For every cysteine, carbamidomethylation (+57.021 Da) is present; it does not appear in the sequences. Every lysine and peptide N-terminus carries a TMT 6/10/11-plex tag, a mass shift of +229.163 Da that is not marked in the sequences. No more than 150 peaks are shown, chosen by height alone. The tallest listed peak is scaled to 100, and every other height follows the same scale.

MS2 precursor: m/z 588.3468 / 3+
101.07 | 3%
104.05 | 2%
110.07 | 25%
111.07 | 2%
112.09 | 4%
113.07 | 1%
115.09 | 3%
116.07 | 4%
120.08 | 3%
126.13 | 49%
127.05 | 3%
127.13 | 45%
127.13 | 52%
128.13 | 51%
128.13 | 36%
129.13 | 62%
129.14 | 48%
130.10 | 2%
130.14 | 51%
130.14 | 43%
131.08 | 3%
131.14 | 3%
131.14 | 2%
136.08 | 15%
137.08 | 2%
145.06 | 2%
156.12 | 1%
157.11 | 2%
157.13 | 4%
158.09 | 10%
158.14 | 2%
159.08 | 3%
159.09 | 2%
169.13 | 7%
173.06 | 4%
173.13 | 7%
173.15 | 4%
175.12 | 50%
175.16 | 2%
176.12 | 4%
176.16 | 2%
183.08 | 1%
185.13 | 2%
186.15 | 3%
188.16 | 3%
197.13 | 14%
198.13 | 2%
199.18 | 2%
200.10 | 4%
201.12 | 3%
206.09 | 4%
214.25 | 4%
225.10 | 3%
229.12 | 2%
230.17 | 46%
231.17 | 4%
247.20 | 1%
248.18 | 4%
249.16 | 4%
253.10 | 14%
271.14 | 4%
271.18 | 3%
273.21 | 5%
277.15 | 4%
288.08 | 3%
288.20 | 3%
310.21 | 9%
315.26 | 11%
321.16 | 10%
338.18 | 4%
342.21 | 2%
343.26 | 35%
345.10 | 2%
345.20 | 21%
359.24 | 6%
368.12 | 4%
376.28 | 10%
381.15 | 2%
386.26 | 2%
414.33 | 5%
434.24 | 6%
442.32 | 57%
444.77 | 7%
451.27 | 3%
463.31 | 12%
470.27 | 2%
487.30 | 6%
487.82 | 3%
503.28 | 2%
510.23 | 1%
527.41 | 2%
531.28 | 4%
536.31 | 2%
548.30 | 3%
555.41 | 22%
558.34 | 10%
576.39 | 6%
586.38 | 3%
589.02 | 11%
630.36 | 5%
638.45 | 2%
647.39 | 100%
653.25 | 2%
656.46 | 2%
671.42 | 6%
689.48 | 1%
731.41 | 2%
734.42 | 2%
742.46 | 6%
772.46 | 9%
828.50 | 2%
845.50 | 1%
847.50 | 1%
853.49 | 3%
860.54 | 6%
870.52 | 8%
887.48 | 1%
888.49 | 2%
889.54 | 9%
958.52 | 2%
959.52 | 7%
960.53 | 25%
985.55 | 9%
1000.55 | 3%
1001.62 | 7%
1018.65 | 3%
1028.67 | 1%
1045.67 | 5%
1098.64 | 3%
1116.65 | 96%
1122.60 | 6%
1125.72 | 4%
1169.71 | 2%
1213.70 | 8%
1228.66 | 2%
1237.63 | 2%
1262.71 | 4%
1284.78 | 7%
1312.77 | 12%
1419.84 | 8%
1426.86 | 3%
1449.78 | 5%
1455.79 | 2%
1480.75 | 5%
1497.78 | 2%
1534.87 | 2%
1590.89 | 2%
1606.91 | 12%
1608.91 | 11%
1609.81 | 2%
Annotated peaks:
y1+	175.12
y2+	338.18
y3+	451.27
y5+	647.39
b1+	345.20
b2+	531.28
b3++	444.77
b4+	1001.62
b5+	1116.65
b6+	1213.70
b7+	1312.77
y1-H2O+	157.11
y1-NH3+	158.09
y2-NH3+	321.16
y3-NH3+	434.24
y5-NH3+	630.36
b3-H2O+	870.52
b5-H2O+	1098.64
a2+	503.28
a3+	860.54
a7+	1284.78
internal PVL	310.21
internal KLD	586.38
internal WKLD	772.46
R-NH3 immonium	112.09
Y immonium	136.08
W immonium	159.09
tag ion	230.17
tag reporter	126.13
tag reporter	127.13
tag reporter	127.13
tag reporter	128.13
tag reporter	128.13
tag reporter	129.13
tag reporter	129.14
tag reporter	130.14
tag reporter	130.14
tag reporter	131.14
tag reporter	131.14
Y immonium 13C	137.08
y1+ 13C	176.12
tag ion 13C	231.17
Rank 1: DWKLDPVLYR
Chance of being right: 99%
Competing matches: nothing close
Chemical formula: C78[13C]8H133N17[15N]2O20
Calculated mass: 1762.0183 Da
Mass error: +0.1 ppm
Source protein: Golgi apparatus protein 1 (GLG1, Q92896)
Protein's organism: Homo sapiens
Measured neutral mass: 1762.019 Da
Residues whose order the peaks leave open: none

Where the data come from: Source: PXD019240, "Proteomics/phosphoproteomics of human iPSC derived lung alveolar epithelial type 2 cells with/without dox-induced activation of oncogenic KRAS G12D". The sample was taken from Homo sapiens. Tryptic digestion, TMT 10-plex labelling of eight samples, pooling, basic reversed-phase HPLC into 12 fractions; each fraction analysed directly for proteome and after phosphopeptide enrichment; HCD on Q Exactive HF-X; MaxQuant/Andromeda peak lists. Recorded for this sample: strain: iPSC line with NKX2-1 GFP and SFTPC tdTomato reporters; material: iPSC-derived alveolar epithelial type 2 cells; genotype: doxycycline-inducible KRAS G12D in AAVS1; extract: whole proteome; tmt mix: doxycycline vs vehicle. Digestion was done with trypsin. Tandem mass spectra were obtained on Q Exactive HF-X. Where isotope peaks gave a fragment's charge, it was converted to its singly charged m/z.